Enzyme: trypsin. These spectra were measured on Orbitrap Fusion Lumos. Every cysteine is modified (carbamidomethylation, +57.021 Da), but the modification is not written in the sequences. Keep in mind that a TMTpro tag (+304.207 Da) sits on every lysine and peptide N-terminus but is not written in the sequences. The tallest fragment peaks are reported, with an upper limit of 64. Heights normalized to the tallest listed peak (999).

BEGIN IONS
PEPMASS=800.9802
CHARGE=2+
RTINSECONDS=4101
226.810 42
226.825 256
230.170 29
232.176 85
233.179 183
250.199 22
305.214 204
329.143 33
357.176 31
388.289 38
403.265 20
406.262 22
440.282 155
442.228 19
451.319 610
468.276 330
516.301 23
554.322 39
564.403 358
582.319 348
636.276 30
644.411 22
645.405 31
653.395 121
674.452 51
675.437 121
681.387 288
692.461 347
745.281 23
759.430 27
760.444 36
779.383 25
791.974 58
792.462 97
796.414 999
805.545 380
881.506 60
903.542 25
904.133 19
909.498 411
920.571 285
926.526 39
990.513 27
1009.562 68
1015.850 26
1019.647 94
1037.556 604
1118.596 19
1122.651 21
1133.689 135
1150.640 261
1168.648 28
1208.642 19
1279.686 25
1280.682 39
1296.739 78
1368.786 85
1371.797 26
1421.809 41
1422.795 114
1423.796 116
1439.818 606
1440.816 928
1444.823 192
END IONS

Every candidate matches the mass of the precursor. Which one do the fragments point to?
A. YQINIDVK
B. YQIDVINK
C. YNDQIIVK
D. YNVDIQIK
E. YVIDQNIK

YNVDIQIK, choice D. Counting the matched b and y ions gives 4 for A, 4 for B, 6 for C, 14 for D and 6 for E.

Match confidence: 99%
Fragment assignments:
451.319  y(1)+
564.403  y(2)+
692.461  y(3)+
805.545  y(4)+
920.571  y(5)+
1019.647  y(6)+
1133.689  y(7)+
468.276  b(1)+
582.319  b(2)+
681.387  b(3)+
796.414  b(4)+
909.498  b(5)+
1037.556  b(6)+
1150.640  b(7)+
674.452  y(3)-H2O+
675.437  y(3)-NH3+
903.542  y(5)-NH3+
779.383  b(4)-NH3+
440.282  a(1)+
554.322  a(2)+
653.395  a(3)+
881.506  a(5)+
1009.562  a(6)+
1122.651  a(7)+
791.974  precursor-H2O++
792.462  precursor-NH3++
329.143  NVD internal
357.176  DIQ internal
442.228  NVDI internal
305.214  tag ion